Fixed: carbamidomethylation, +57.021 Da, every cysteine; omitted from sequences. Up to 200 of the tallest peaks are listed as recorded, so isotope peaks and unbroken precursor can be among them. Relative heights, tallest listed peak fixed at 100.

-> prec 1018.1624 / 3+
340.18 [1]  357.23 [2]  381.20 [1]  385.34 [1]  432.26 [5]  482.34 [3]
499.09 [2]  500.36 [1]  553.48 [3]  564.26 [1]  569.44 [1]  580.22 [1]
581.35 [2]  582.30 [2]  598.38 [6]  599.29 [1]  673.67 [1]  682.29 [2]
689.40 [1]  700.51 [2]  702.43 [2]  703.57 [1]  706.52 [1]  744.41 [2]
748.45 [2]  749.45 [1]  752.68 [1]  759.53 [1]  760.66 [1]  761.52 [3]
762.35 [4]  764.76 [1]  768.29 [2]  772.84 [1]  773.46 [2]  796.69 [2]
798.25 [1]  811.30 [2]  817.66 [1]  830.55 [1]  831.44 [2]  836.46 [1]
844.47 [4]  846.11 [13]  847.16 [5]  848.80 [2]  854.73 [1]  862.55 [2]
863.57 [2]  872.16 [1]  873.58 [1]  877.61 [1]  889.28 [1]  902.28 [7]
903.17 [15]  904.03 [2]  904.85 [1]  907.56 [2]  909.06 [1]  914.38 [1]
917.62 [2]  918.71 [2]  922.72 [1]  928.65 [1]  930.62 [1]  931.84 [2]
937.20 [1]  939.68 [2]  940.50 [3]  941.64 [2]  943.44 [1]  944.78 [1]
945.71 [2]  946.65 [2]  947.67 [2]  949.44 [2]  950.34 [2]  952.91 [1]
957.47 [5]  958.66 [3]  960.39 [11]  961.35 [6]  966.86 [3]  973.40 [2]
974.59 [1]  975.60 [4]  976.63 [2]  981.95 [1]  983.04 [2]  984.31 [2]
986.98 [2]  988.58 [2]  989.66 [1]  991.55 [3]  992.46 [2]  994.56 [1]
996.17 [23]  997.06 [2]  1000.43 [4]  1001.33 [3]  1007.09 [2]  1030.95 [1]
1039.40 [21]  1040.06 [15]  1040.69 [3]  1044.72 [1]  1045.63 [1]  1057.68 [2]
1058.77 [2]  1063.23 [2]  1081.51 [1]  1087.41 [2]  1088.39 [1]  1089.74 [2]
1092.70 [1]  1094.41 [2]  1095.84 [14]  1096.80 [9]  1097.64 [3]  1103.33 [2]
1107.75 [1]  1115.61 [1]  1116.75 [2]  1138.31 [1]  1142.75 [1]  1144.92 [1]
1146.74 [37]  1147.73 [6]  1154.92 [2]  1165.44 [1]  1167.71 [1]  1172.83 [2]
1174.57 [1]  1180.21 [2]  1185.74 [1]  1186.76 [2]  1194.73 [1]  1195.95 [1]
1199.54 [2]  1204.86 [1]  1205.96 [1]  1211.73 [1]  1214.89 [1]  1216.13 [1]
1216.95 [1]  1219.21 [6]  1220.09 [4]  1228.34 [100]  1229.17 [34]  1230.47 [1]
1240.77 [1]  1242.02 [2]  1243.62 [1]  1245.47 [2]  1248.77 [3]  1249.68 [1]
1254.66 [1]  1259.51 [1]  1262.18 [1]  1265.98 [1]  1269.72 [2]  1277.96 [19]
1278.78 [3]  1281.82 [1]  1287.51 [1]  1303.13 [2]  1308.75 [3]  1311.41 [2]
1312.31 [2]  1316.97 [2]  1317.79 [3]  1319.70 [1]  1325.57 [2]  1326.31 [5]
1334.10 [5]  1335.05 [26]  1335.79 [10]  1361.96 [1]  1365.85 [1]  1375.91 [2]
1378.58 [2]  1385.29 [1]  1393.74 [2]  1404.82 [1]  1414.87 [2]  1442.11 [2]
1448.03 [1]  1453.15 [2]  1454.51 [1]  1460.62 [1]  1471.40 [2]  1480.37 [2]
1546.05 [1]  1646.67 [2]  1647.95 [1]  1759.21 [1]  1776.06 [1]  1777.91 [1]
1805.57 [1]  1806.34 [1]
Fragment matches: 432.26 y4, 960.39 y17²⁺, 996.17 y18²⁺, 1039.40 y19²⁺, 1095.84 y20²⁺, 1146.74 y21²⁺, 1228.34 y22²⁺, 1277.96 y23²⁺, 1335.05 y24²⁺, 499.09 b5, 598.38 b6, 761.52 b7, 862.55 b8, 975.60 b9, 1311.41 b24²⁺, 581.35 b6-NH3, 844.47 b8-H2O, 957.47 b9-H2O, 846.11 y15²⁺ or y23-H2O³⁺, 903.17 y16²⁺ or b17²⁺, 599.29 b6+i, 958.66 b9-H2O+i, 976.63 b9+i
Proposed peptide: LGDVNVYTISADLPFAQARWCGAN(deam)GIDK
Confidence: less likely, 35%
Lower-ranked matches: LGDVNVYTISADLPFAQ(deam)ARWCGANGIDK (less likely, 5%)
Positional isomers that this scan does not fully resolve.
Measured neutral mass: 3051.465 Da

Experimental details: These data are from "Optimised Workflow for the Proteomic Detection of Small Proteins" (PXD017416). This one is from Bacillus subtilis subsp. subtilis str. 168. Experimental condition: strain: 168 trp+; material: cells (intracellular proteins); extract: Lys-C digest; method: LTQ Orbitrap Elite, CID. Spectra were acquired by CID fragmentation. Expect fragment mass errors of up to 0.5 m/z.